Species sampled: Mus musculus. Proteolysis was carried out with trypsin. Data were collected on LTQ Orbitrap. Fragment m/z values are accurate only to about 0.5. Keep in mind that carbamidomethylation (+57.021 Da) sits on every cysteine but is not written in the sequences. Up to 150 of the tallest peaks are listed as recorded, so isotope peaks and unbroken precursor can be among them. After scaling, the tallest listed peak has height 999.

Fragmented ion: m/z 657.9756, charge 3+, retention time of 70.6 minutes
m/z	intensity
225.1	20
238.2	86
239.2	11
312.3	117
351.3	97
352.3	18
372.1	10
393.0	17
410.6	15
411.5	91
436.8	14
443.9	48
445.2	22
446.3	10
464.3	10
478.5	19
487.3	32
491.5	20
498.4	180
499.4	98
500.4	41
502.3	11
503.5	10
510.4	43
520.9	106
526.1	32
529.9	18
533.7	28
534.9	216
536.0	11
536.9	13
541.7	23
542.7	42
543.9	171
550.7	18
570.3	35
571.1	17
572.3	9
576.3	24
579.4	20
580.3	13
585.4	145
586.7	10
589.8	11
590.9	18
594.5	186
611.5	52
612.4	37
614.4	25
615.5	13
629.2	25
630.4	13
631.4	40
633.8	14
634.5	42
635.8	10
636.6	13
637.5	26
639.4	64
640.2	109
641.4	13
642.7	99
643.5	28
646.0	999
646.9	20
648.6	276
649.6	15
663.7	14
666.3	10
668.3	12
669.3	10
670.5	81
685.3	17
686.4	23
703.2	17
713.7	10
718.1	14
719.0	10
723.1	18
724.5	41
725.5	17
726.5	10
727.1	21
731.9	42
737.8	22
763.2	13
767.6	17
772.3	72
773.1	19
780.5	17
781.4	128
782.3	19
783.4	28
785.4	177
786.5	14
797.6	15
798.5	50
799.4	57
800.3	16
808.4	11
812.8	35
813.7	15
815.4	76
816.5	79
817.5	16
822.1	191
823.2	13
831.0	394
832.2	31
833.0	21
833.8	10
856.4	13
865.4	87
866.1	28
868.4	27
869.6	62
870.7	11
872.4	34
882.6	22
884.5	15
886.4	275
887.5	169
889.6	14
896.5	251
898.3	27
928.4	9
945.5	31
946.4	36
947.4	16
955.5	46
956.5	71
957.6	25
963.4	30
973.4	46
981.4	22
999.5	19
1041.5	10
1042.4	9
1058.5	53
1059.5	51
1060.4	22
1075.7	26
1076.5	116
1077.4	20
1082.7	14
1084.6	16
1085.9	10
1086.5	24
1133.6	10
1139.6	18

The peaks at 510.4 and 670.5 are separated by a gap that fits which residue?
Here the gap is 160.1, a match for cysteine (C) with carbamidomethylation with its residue mass of 160.0.

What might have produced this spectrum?
SHFEQWGTLTDCVVMR[Label:13C(6)]
Confidence: secure, 99%

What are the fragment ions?
312.3: y2
411.5: y3
487.3: b8^2
510.4: y4
534.9: b9-H2O^2
543.9: b9^2
585.4: b10-H2O^2
594.5: b10^2
670.5: y5
731.9: b12^2
781.4: b13^2
785.4: y6
786.5: y6+i
815.4: b6
822.1: b14-H2O^2
831.0: b14^2
872.4: b7
886.4: y7
887.5: y7+i
896.5: b15^2
973.4: b8
1086.5: b9

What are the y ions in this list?
y2, y3, y4, y5, y6 and y7.

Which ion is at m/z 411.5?
The peak at m/z 411.5 comes from y3, that is, the last 3 residues (VMR), charge 1+.